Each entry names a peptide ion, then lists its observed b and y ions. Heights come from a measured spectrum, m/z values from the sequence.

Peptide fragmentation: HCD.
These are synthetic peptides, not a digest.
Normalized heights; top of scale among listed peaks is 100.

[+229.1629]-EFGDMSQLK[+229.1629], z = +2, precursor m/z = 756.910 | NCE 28
Mz = 359.213 RelativeIntensity = 100 assignment = b1; Mz = 376.276 RelativeIntensity = 80 assignment = y1; Mz = 489.360 RelativeIntensity = 64 assignment = y2; Mz = 506.281 RelativeIntensity = 39 assignment = b2
Mz = 563.303 RelativeIntensity = 16 assignment = b3; Mz = 896.402 RelativeIntensity = 3 assignment = b6; Mz = 950.518 RelativeIntensity = 12 assignment = y6; Mz = 1007.539 RelativeIntensity = 29 assignment = y7
Mz = 1024.461 RelativeIntensity = 37 assignment = b7; Mz = 1137.545 RelativeIntensity = 27 assignment = b8; Mz = 1154.608 RelativeIntensity = 48 assignment = y8

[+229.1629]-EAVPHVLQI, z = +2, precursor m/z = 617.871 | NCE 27
Mz = 260.160 RelativeIntensity = 30 assignment = y2; Mz = 359.213 RelativeIntensity = 2 assignment = b1; Mz = 373.245 RelativeIntensity = 24 assignment = y3; Mz = 382.219 RelativeIntensity = 100 assignment = b5^2
Mz = 430.250 RelativeIntensity = 5 assignment = b2; Mz = 431.753 RelativeIntensity = 90 assignment = b6^2; Mz = 472.313 RelativeIntensity = 5 assignment = y4; Mz = 488.295 RelativeIntensity = 50 assignment = b7^2
Mz = 529.318 RelativeIntensity = 49 assignment = b3; Mz = 552.324 RelativeIntensity = 34 assignment = b8^2; Mz = 609.372 RelativeIntensity = 35 assignment = y5; Mz = 626.371 RelativeIntensity = 5 assignment = b4
Mz = 706.425 RelativeIntensity = 9 assignment = y6; Mz = 763.430 RelativeIntensity = 21 assignment = b5; Mz = 862.498 RelativeIntensity = 12 assignment = b6; Mz = 975.582 RelativeIntensity = 6 assignment = b7

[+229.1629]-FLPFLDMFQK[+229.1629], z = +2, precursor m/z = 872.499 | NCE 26
Mz = 376.276 RelativeIntensity = 14 assignment = y1; Mz = 377.239 RelativeIntensity = 37 assignment = b1; Mz = 490.323 RelativeIntensity = 100 assignment = b2; Mz = 504.334 RelativeIntensity = 9 assignment = y2
Mz = 587.375 RelativeIntensity = 1 assignment = b3; Mz = 627.841 RelativeIntensity = 8 assignment = y8^2; Mz = 651.403 RelativeIntensity = 8 assignment = y3; Mz = 684.383 RelativeIntensity = 11 assignment = y9^2
Mz = 734.444 RelativeIntensity = 6 assignment = b4; Mz = 782.443 RelativeIntensity = 33 assignment = y4; Mz = 847.528 RelativeIntensity = 10 assignment = b5; Mz = 897.470 RelativeIntensity = 13 assignment = y5
Mz = 962.555 RelativeIntensity = 29 assignment = b6; Mz = 1010.554 RelativeIntensity = 8 assignment = y6; Mz = 1093.595 RelativeIntensity = 5 assignment = b7; Mz = 1157.623 RelativeIntensity = 4 assignment = y7
Mz = 1240.664 RelativeIntensity = 4 assignment = b8; Mz = 1254.675 RelativeIntensity = 100 assignment = y8; Mz = 1367.760 RelativeIntensity = 19 assignment = y9; Mz = 1368.722 RelativeIntensity = 15 assignment = b9

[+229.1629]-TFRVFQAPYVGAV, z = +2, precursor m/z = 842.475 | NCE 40
Mz = 118.086 RelativeIntensity = 23 assignment = y1; Mz = 189.123 RelativeIntensity = 23 assignment = y2; Mz = 246.145 RelativeIntensity = 10 assignment = y3; Mz = 331.218 RelativeIntensity = 12 assignment = b1
Mz = 345.213 RelativeIntensity = 5 assignment = y4; Mz = 478.286 RelativeIntensity = 7 assignment = b2; Mz = 504.795 RelativeIntensity = 71 assignment = b6^2; Mz = 540.314 RelativeIntensity = 71 assignment = b7^2
Mz = 588.840 RelativeIntensity = 100 assignment = b8^2; Mz = 605.329 RelativeIntensity = 3 assignment = y6; Mz = 634.387 RelativeIntensity = 12 assignment = b3; Mz = 670.372 RelativeIntensity = 65 assignment = b9^2
Mz = 719.906 RelativeIntensity = 12 assignment = b10^2; Mz = 733.456 RelativeIntensity = 3 assignment = b4; Mz = 748.417 RelativeIntensity = 20 assignment = b11^2; Mz = 880.524 RelativeIntensity = 15 assignment = b5
Mz = 1008.583 RelativeIntensity = 26 assignment = b6; Mz = 1079.620 RelativeIntensity = 27 assignment = b7; Mz = 1176.673 RelativeIntensity = 3 assignment = b8; Mz = 1339.736 RelativeIntensity = 8 assignment = b9

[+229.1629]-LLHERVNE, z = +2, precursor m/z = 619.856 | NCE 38
Mz = 262.103 RelativeIntensity = 22 assignment = y2; Mz = 343.254 RelativeIntensity = 100 assignment = b1; Mz = 361.724 RelativeIntensity = 31 assignment = b4^2; Mz = 392.191 RelativeIntensity = 6 assignment = y6^2
Mz = 439.774 RelativeIntensity = 82 assignment = b5^2; Mz = 456.338 RelativeIntensity = 88 assignment = b2; Mz = 489.308 RelativeIntensity = 14 assignment = b6^2; Mz = 517.273 RelativeIntensity = 57 assignment = y4
Mz = 546.330 RelativeIntensity = 51 assignment = b7^2; Mz = 593.397 RelativeIntensity = 47 assignment = b3; Mz = 646.315 RelativeIntensity = 29 assignment = y5; Mz = 722.440 RelativeIntensity = 39 assignment = b4
Mz = 783.374 RelativeIntensity = 59 assignment = y6; Mz = 896.458 RelativeIntensity = 80 assignment = y7

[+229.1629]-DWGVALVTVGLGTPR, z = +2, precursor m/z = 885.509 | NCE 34
Mz = 175.119 RelativeIntensity = 8 assignment = y1; Mz = 272.172 RelativeIntensity = 20 assignment = y2; Mz = 345.197 RelativeIntensity = 100 assignment = b1; Mz = 373.219 RelativeIntensity = 4 assignment = y3
Mz = 430.241 RelativeIntensity = 10 assignment = y4; Mz = 531.276 RelativeIntensity = 38 assignment = b2; Mz = 543.325 RelativeIntensity = 4 assignment = y5; Mz = 588.298 RelativeIntensity = 39 assignment = b3
Mz = 600.346 RelativeIntensity = 23 assignment = y6; Mz = 687.366 RelativeIntensity = 54 assignment = b4; Mz = 699.415 RelativeIntensity = 12 assignment = y7; Mz = 758.403 RelativeIntensity = 55 assignment = b5
Mz = 800.462 RelativeIntensity = 35 assignment = y8; Mz = 871.488 RelativeIntensity = 47 assignment = b6; Mz = 899.531 RelativeIntensity = 30 assignment = y9; Mz = 970.556 RelativeIntensity = 33 assignment = b7
Mz = 1012.615 RelativeIntensity = 29 assignment = y10; Mz = 1071.604 RelativeIntensity = 12 assignment = b8; Mz = 1083.652 RelativeIntensity = 38 assignment = y11; Mz = 1170.672 RelativeIntensity = 5 assignment = b9
Mz = 1182.720 RelativeIntensity = 9 assignment = y12; Mz = 1227.693 RelativeIntensity = 7 assignment = b10; Mz = 1239.742 RelativeIntensity = 23 assignment = y13; Mz = 1340.778 RelativeIntensity = 3 assignment = b11
Mz = 1397.799 RelativeIntensity = 4 assignment = b12; Mz = 1425.821 RelativeIntensity = 23 assignment = y14

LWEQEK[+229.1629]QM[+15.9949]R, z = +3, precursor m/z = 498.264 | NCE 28
Mz = 175.119 RelativeIntensity = 27 assignment = y1; Mz = 300.171 RelativeIntensity = 22 assignment = b2; Mz = 322.154 RelativeIntensity = 2 assignment = y2; Mz = 404.239 RelativeIntensity = 8 assignment = y4^2
Mz = 429.213 RelativeIntensity = 3 assignment = b3; Mz = 450.213 RelativeIntensity = 5 assignment = y3; Mz = 468.760 RelativeIntensity = 10 assignment = y5^2; Mz = 522.290 RelativeIntensity = 5 assignment = b6^2
Mz = 532.790 RelativeIntensity = 27 assignment = y6^2; Mz = 597.311 RelativeIntensity = 100 assignment = y7^2; Mz = 690.351 RelativeIntensity = 40 assignment = y8^2

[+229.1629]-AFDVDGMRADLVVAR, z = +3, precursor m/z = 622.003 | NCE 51
Mz = 175.119 RelativeIntensity = 100 assignment = y1; Mz = 246.156 RelativeIntensity = 16 assignment = y2; Mz = 301.207 RelativeIntensity = 43 assignment = b1; Mz = 345.224 RelativeIntensity = 12 assignment = y3
Mz = 444.293 RelativeIntensity = 11 assignment = y4; Mz = 448.276 RelativeIntensity = 22 assignment = b2; Mz = 544.306 RelativeIntensity = 8 assignment = y10^2; Mz = 557.377 RelativeIntensity = 37 assignment = y5
Mz = 561.284 RelativeIntensity = 4 assignment = b8^2; Mz = 563.303 RelativeIntensity = 93 assignment = b3; Mz = 596.803 RelativeIntensity = 1 assignment = b9^2; Mz = 654.316 RelativeIntensity = 30 assignment = b10^2
Mz = 662.371 RelativeIntensity = 9 assignment = b4; Mz = 672.404 RelativeIntensity = 10 assignment = y6; Mz = 710.858 RelativeIntensity = 1 assignment = b11^2; Mz = 743.441 RelativeIntensity = 12 assignment = y7
Mz = 777.398 RelativeIntensity = 19 assignment = b5; Mz = 834.419 RelativeIntensity = 12 assignment = b6; Mz = 965.460 RelativeIntensity = 2 assignment = b7

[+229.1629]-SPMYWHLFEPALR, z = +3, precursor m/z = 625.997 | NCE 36
Mz = 175.119 RelativeIntensity = 32 assignment = y1; Mz = 288.203 RelativeIntensity = 3 assignment = y2; Mz = 317.202 RelativeIntensity = 17 assignment = b1; Mz = 456.293 RelativeIntensity = 70 assignment = y4
Mz = 491.777 RelativeIntensity = 17 assignment = y8^2; Mz = 516.252 RelativeIntensity = 47 assignment = b6^2; Mz = 545.295 RelativeIntensity = 40 assignment = b3; Mz = 572.794 RelativeIntensity = 13 assignment = b7^2
Mz = 585.336 RelativeIntensity = 19 assignment = y5; Mz = 646.328 RelativeIntensity = 5 assignment = b8^2; Mz = 708.359 RelativeIntensity = 97 assignment = b4; Mz = 710.850 RelativeIntensity = 10 assignment = b9^2
Mz = 732.404 RelativeIntensity = 100 assignment = y6; Mz = 794.895 RelativeIntensity = 2 assignment = b11^2; Mz = 845.488 RelativeIntensity = 83 assignment = y7; Mz = 894.438 RelativeIntensity = 66 assignment = b5
Mz = 982.547 RelativeIntensity = 25 assignment = y8; Mz = 1031.497 RelativeIntensity = 4 assignment = b6; Mz = 1168.626 RelativeIntensity = 4 assignment = y9; Mz = 1331.690 RelativeIntensity = 2 assignment = y10